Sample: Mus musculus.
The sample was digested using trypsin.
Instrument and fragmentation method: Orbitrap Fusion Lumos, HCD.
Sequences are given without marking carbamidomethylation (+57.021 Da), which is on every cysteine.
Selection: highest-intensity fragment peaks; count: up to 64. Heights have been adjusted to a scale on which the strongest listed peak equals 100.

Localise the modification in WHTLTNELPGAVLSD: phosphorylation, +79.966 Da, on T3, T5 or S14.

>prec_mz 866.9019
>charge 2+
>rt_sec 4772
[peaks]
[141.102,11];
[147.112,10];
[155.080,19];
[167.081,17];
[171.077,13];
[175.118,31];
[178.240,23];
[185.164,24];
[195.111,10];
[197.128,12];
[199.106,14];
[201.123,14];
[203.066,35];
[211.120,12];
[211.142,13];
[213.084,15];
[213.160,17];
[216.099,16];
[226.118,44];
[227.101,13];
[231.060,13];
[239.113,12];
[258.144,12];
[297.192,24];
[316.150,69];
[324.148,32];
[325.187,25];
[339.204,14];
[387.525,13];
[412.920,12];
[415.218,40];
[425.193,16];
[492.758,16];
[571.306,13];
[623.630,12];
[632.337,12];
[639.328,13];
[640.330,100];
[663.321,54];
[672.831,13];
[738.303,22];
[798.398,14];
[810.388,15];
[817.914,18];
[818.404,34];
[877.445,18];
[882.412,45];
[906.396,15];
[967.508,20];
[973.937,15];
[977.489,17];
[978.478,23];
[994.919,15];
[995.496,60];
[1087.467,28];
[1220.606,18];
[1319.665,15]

The modification is on S14: WHTLTNELPGAVLS(+79.97)D. Checked against y7 at 738.303, b7 at 882.412 and b8 at 995.496: S14 fits, no fit for T5. On the basis of y7 at 738.303, b7 at 882.412 and b8 at 995.496, the site that fits is S14, not T3.

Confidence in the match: 0.99
Fragment matches:
640.330: y7-H3PO4
316.150: y3-H3PO4
995.496: b8
882.412: b7
226.118: PGA internal
415.218: y4-H3PO4
203.066: y2-H3PO4
324.148: b2
325.187: PGAV internal
185.164: VL-CO internal
978.478: b8-NH3
738.303: y7
155.080: PG internal
1220.606: b11
817.914: p-H3PO4++
213.160: VL internal
977.489: b8-H2O
216.099: TN internal
425.193: b3
1319.665: b12
339.204: LPGA internal
639.328: b5
211.142: LP internal
211.120: HT-CO internal
239.113: HT internal